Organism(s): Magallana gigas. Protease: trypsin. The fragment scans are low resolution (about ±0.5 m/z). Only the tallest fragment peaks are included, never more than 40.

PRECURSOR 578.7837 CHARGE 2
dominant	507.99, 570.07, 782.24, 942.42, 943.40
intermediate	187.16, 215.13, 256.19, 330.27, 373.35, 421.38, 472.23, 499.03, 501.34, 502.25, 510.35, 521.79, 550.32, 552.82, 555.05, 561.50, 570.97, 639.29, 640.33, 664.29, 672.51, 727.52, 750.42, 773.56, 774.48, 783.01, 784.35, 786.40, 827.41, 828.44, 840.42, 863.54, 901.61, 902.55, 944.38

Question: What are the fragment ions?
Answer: 570.07 prec-H2O^2 | 942.42 y7 | 943.40 y7 M+1 | 187.16 a2 | 827.41 y6 | 215.13 b2 | 664.29 y5 | 330.27 b3 | 421.38 y3 | 828.44 y6 M+1 | 550.32 y4 | 256.19 y2-H2O

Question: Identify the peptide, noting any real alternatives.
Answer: TLDYNEFVR
Conf.: 0.99